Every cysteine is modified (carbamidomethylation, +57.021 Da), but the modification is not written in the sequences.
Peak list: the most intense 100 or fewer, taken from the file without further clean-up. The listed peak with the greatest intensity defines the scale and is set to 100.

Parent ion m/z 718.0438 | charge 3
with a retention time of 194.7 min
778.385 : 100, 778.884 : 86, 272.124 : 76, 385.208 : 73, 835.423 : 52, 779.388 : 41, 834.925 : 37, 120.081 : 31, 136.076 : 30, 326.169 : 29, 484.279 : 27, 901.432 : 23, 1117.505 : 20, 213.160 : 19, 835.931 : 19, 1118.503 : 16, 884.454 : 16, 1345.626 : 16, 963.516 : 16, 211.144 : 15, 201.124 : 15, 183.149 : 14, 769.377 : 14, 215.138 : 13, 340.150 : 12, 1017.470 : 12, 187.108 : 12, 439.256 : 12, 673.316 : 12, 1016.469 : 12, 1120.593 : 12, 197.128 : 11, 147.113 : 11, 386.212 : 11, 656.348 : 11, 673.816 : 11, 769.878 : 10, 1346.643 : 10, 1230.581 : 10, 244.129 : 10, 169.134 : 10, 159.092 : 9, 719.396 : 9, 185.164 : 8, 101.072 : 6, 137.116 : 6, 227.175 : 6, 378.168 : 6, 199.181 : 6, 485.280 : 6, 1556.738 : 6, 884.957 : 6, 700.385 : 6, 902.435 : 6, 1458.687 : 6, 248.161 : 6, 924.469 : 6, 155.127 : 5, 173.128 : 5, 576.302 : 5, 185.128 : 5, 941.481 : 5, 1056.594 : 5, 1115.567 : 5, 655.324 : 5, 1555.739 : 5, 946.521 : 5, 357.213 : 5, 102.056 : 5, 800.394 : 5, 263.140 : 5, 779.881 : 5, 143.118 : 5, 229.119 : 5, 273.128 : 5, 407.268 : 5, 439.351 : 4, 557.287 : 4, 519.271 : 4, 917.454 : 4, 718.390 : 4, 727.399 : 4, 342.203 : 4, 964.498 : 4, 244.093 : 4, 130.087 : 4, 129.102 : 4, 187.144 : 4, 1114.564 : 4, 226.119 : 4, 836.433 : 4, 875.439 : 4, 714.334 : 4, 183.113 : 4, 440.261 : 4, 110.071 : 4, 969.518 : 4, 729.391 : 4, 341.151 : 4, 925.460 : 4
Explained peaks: 147.113 y1, 248.161 y2, 519.271 y5, 656.348 y6, 800.394 y8, 901.432 y9, 1016.469 y10, 1117.505 y11, 1230.581 y12, 1345.626 y13, 673.316 y13++, 1458.687 y14, 1555.739 y15, 778.385 y15++, 834.925 y16++, 884.454 y17++, 272.124 b2, 385.208 b3, 484.279 b4, 917.454 b17++, 129.102 y1-H2O, 130.087 y1-NH3, 187.108 y4-NH3++, 769.377 y15-H2O++, 875.439 y17-H2O++, 244.129 a2, 357.213 a3, 183.149 int LP-CO, 185.164 int LV-CO, 187.144 int LT-CO, 197.128 int LT-H2O, 199.181 int IL-CO, 201.124 int LD-CO, 211.144 int LP, 213.160 int LV, 215.138 int LT, 227.175 int IL, 229.119 int LD, 326.169 int PLD, 342.203 int LDL, 439.256 int LPLD, 102.056 E immonium, 110.071 H immonium, 273.128 b2 M+1, 386.212 b3 M+1, 440.261 int LPLD M+1, 485.280 b4 M+1, 673.816 y13++ M+1, 769.878 y15-H2O++ M+1, 778.884 y15++ M+1, 779.388 y15++ M+2, 835.423 y16++ M+1, 835.931 y16++ M+2, 836.433 y16++ M+3, 884.957 y17++ M+1, 902.435 y9 M+1, 1017.470 y10 M+1, 1118.503 y11 M+1, 1556.738 y15 M+1
Possible sequences:
#1 [Carbamyl]-DILVLPLDLTDTGSHEAATK, 0.99
Formula: C93H154N24O34
Monoisotopic mass: 2151.1059 Da
Explained intensity: 77%
From protein: Dehydrogenase/reductase SDR family member 7 (DHRS7, Q9Y394)
Species: Homo sapiens
Neutral mass: 2151.110 Da
Residues whose order the peaks leave open: D1-I2, G13-S14, E16-A17

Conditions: This sample is of Homo sapiens origin. Sample details: material: prostate tissue, FFPE radical prostatectomy; extract: whole cell protein extract, FASP digest; method: super-SILAC spike-in, SAX fractionation, Q Exactive. Cleaved with trypsin. Frag. method: HCD.